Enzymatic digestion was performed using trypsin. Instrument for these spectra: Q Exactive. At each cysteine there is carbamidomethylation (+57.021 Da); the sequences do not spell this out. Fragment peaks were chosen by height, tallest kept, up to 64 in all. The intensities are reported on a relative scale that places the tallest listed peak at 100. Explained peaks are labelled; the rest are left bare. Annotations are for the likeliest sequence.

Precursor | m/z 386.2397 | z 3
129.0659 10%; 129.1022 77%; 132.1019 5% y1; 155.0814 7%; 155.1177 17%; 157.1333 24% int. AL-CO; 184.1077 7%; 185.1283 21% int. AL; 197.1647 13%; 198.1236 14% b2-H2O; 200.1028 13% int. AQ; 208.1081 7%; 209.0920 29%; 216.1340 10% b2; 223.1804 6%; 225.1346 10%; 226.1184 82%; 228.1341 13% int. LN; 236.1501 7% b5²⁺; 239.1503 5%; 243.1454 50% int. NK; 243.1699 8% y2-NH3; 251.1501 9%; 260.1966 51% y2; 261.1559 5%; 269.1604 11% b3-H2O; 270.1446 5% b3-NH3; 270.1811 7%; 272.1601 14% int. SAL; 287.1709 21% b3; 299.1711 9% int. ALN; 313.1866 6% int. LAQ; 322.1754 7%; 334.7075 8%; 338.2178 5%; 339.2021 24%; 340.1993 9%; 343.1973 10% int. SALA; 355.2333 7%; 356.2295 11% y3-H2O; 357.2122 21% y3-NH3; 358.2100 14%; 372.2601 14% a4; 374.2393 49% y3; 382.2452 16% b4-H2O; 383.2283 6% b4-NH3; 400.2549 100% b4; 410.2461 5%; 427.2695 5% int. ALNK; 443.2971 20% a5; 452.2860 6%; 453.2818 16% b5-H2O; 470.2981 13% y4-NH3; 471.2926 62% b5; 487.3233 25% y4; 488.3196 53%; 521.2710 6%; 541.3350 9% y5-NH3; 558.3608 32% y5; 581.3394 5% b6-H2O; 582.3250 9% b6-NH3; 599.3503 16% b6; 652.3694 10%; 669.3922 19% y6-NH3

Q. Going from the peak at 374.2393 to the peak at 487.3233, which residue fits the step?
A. Spacing 113.0840 -> leucine or isoleucine (L/I), residue mass 113.0841.

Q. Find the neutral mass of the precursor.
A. Take the m/z, subtract 1.00728, multiply what remains by 3, and you get 1155.697 Da.

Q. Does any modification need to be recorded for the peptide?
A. No.

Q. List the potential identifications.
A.
1. KSALAQALNKL (confident)